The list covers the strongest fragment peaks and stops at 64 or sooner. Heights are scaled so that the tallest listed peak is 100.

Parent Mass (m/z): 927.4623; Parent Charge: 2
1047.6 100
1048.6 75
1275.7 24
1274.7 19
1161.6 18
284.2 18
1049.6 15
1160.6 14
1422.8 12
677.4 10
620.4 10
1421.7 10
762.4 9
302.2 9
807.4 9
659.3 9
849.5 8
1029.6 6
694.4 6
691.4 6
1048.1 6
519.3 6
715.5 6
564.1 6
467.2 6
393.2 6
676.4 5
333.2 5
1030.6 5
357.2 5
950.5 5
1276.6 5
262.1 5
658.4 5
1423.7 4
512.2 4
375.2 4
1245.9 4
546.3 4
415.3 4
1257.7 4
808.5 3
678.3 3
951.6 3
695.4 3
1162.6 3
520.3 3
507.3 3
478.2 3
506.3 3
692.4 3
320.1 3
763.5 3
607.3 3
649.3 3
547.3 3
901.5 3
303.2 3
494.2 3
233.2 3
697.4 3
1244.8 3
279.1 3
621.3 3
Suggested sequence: ISTMFNLPTSAATGEWK
Conf.: 99%
Modified residues: none | Backbone bonds with an ion: 12 of 16 | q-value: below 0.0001 | Protein match: Uncharacterized protein (Nmar_1328, A9A2I5) | Residues: 350-366 | Species: Nitrosopumilus maritimus | Observed mass: 1852.910 Da | Residues the ladder does not order: I1-T3, G14-E15, W16-K17
Peak identities:
284.2: b(3)-18
302.2: b(3)
333.2: y(2)
415.3: b(4)-18
519.3: y(4)
620.4: y(5)
621.3: y(5) 13C
676.4: b(6)-18
677.4: b(6)-17
678.3: b(6)-17 13C
691.4: y(6)
692.4: y(6) 13C
694.4: b(6)
695.4: b(6) 13C
762.4: y(7)
763.5: y(7) 13C
807.4: b(7)
808.5: b(7) 13C
849.5: y(8)
950.5: y(9)
951.6: y(9) 13C
1029.6: y(10)-18
1047.6: y(10)
1160.6: y(11)
1257.7: y(12)-17
1274.7: y(12)
1421.7: y(13)

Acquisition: Sample origin: Nitrosopumilus maritimus SCM1. Experimental condition: strain: SCM1; material: whole cells; medium: trace metal clean medium with 1 mM ammonia. enzyme=trypsin. Run on Orbitrap Fusion. Fragment m/z values are accurate only to about 0.5.